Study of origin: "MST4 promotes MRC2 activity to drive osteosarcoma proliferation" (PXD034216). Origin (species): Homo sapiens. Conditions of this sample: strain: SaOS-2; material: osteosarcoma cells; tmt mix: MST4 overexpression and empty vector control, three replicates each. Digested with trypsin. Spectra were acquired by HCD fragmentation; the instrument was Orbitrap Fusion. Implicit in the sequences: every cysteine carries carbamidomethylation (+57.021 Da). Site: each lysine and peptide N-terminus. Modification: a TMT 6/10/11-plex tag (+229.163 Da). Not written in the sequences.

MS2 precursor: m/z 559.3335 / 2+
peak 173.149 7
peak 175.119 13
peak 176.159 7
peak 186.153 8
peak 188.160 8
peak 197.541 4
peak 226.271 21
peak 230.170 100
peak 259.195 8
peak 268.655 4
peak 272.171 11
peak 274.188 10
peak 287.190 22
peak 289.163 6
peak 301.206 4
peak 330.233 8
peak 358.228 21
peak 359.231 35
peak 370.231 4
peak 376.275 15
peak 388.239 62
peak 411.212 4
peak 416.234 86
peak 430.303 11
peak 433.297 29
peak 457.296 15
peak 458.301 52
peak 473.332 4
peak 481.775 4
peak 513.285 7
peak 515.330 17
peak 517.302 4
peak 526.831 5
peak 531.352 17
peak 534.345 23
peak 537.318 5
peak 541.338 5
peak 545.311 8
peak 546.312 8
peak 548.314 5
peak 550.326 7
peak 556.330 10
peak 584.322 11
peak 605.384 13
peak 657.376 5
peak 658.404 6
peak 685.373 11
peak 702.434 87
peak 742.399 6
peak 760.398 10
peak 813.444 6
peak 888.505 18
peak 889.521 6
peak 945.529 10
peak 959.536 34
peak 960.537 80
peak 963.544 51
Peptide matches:
1. GEPATGK (99%)
Modifications: only the fixed ones | Elemental formula: C43[13C]8H86N10[15N]2O15 | Bond coverage: 6 of 6 | Protein: Vesicle-fusing ATPase (NSF, P46459) | Species: Homo sapiens | Precursor neutral mass: 1116.652 Da
Annotation: y1 376.275, y2 433.297, y3 534.345, y4 605.384, y5 702.434, b1 287.190, b2 416.234, b3 513.285, b4 584.322, b5 685.373, b6 742.399, a1 259.195, a2 388.239, a4 556.330, a5 657.376, precursor-H2O²⁺ 550.326, intact tag 230.170